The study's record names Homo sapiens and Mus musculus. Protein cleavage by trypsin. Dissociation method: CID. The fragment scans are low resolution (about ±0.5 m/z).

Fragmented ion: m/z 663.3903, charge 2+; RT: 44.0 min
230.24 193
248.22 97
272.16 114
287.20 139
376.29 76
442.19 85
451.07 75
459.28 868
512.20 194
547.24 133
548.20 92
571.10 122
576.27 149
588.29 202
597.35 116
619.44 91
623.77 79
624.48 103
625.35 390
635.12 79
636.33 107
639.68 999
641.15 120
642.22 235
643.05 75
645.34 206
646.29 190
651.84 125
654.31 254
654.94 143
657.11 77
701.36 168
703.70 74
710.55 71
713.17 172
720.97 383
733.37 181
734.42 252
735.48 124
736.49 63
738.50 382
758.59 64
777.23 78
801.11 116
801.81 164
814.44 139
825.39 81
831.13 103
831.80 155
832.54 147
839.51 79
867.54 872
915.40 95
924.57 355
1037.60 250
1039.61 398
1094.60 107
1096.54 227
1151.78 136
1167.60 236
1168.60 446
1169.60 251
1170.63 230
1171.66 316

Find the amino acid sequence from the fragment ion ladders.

At charge 2+, a precursor m/z of 663.3903 gives a neutral mass of 1324.766 Da.

y ladder, starting at 19.018 for water plus a proton, read from the C-terminus:
y? 459.28: +440.26 = a gap that this step does not resolve
y? 588.29: +129.01 = E
y? 701.36: +113.07 = L/I
y? 814.44: +113.08 = L/I
y? 1039.61: +225.17 = possibly P + Q (order not shown)
Delta (MH+ - last y): 286.16 = G with the terminal +229.16

b series, N-terminal residue first, counted from a proton (1.007):
b1 287.20: +286.19 = G with the terminal +229.16
b3 512.20: +225.00 = possibly P + Q (order not shown)
b4 625.35: +113.15 = L/I
b5 738.50: +113.15 = L/I
b6 867.54: +129.04 = E
b7 924.57: +57.03 = G
b8 1037.60: +113.03 = L/I
b9 1094.60: +57.00 = G
b10 1151.78: +57.18 = G
Beyond the last b ion, up to the whole peptide (MH+, less water): 155.98 = R

Together the steps give [+229.1629]-G<225.00>LLEGLGGR, with each open stretch written as its mass. I and L are not distinguished.

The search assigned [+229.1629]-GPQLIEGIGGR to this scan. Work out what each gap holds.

The gap of 225.00 is PQ, calculated 225.111.
The whole peptide comes to 1324.767 Da, against 1324.766 measured.

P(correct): 0.99
Fragment matches:
230.24 → y5++
272.16 → y3-NH3+
287.20 → b1+
459.28 → y5+
512.20 → b3+
588.29 → y6+
597.35 → a4+
625.35 → b4+
654.31 → precursor-H2O++
701.36 → y7+
710.55 → a5+
738.50 → b5+
814.44 → y8+
839.51 → a6+
867.54 → b6+
924.57 → b7+
1037.60 → b8+
1039.61 → y10+
1094.60 → b9+
1151.78 → b10+